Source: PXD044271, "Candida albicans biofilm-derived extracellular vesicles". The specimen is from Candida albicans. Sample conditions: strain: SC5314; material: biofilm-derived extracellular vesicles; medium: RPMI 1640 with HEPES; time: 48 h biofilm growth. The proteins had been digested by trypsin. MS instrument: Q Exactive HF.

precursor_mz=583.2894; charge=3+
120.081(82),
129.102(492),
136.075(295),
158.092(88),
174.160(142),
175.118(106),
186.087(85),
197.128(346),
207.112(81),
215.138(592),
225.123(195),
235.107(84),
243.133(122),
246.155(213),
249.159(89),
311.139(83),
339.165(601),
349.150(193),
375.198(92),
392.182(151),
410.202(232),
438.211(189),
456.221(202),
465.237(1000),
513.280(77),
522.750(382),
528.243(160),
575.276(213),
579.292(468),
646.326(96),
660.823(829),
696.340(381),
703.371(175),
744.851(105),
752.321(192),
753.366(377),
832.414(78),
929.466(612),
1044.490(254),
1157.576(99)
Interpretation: ELNAYIDPEKAEEAR, 0.99
PTMs: none
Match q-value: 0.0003
Observed mass: 1746.846 Da
Residues the ladder does not order: E1-L2, A11-E12
Peaks accounted for: y1 175.118 | y2 246.155 | y3 375.198 | y5 575.276 | y6 703.371 | y7 832.414 | y8 929.466 | y8^2 465.237 | y9 1044.490 | y9^2 522.750 | y10 1157.576 | y10^2 579.292 | y11^2 660.823 | y12^2 696.340 | y13^2 753.366 | b2 243.133 | y1-NH3 158.092 | y13-NH3^2 744.851 | b2-H2O 225.123 | b3-H2O 339.165 | b4-H2O 410.202 | a2 215.138 | internal NA 186.087 | internal AY-CO 207.112 | internal AY 235.107 | internal NAY 349.150 | internal YID 392.182 | immonium Y 136.075